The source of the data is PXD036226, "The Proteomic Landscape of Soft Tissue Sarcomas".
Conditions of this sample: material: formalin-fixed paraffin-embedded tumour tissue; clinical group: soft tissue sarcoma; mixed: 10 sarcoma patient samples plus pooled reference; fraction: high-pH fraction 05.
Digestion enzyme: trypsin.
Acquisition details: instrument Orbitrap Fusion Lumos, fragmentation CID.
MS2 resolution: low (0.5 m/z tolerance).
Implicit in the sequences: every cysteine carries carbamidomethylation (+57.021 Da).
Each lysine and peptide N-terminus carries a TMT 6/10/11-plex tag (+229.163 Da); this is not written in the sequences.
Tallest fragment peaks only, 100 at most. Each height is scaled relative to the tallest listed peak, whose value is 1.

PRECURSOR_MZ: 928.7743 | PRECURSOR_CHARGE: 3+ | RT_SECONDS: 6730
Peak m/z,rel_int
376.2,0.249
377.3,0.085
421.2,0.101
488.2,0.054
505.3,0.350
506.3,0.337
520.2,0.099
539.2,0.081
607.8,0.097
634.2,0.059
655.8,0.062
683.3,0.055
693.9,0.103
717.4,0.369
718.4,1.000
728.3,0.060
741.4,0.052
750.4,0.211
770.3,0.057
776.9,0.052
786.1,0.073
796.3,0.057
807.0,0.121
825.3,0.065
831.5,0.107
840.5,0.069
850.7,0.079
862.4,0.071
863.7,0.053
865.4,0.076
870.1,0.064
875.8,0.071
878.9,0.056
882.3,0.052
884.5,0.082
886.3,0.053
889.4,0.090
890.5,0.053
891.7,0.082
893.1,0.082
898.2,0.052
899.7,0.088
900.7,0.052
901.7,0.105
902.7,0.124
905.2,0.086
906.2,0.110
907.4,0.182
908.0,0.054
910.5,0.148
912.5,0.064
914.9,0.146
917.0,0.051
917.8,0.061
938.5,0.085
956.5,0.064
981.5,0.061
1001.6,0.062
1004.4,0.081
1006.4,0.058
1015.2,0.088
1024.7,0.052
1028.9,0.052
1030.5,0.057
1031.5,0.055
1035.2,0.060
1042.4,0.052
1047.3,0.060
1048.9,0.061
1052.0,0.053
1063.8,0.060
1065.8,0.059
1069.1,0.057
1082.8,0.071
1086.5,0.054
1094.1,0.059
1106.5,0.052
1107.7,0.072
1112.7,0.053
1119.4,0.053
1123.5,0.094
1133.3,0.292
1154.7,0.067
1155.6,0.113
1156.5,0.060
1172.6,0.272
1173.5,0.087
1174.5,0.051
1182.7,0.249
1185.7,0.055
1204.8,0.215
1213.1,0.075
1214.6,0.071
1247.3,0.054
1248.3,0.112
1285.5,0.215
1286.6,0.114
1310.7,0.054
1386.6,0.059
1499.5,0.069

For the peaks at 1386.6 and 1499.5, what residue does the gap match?
The spacing comes out at 112.9. That corresponds to leucine or isoleucine (L/I), residue mass 113.1.

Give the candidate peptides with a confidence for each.
SWSYGQFEDGILDTCLYVMDR
Posterior probability: 0.99

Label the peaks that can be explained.
421.2 y(3) +MDR, 520.2 y(4) +V, 683.3 y(5) +Y, 796.3 y(6) +L, 956.5 y(7) +C, 1172.6 y(9) +DT, 1285.5 y(10) +L, 786.1 y(13)(2+) +DGI, 938.5 b(6), 1214.6 b(8) +FE, 607.8 b(8)(2+), 1386.6 b(10) +DG, 693.9 b(10)(2+), 1499.5 b(11) +I, 750.4 b(11)(2+), 807.0 b(12)(2+) +L, 1133.3 b(17)(2+), 1182.7 b(18)(2+) +V, 1248.3 b(19)(2+) +M, 906.2 b(14)-H2O(2+), 910.5 a(6), 914.9 b(14)(2+) or y(15)-H2O(2+), 1173.5 y(9) M+1, 1286.6 y(10) M+1

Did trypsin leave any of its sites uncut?
It has none.

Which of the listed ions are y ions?
y3, y4, y5, y6, y7, y9, y10 and y13.

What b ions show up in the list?
b6, b8, b10, b11, b12, b17, b18 and b19.